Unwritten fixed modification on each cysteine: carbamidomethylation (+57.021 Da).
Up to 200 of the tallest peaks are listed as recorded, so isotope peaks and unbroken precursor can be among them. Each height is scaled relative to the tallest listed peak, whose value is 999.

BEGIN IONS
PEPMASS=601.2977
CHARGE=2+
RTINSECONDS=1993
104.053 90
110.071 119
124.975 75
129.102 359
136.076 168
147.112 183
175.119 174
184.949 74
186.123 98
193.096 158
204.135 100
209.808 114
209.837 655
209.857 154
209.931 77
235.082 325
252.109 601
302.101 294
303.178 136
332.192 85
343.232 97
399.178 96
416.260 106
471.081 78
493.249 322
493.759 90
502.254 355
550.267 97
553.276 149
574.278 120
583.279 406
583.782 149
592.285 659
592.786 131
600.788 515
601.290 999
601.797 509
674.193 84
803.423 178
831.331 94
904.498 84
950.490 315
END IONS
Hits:
1. NHFAGTELQGK	90%
Modifications: none; Elemental formula: C52H80N16O17; Theoretical neutral mass: 1200.5887 Da; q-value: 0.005; Protein: D-3-phosphoglycerate dehydrogenase (BSQ49_11115, A0A3Q8CDC4); Organism: Liquorilactobacillus hordei
Peak assignments:
252.109 → b2+
129.102 → y1-H2O+
235.082 → b2-NH3+
950.490 → y9+
147.112 → y1+
803.423 → y8+
110.071 → H immonium
204.135 → y2+
186.123 → y2-H2O+
399.178 → b3+
332.192 → y3+

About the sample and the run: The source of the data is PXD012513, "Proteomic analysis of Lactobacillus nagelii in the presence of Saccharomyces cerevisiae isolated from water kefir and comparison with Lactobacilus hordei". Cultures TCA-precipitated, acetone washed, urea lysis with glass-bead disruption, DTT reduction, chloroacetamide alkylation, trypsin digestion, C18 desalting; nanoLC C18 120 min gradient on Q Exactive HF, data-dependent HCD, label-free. Conditions of this sample: organism: Liquorilactobacillus hordei; strain: TMW 1.1822; material: whole culture cells; treatment: none (single culture); time: 10 hour; medium: water kefir medium. Enzyme: trypsin. Instrument: Q Exactive HF (fragmentation by HCD).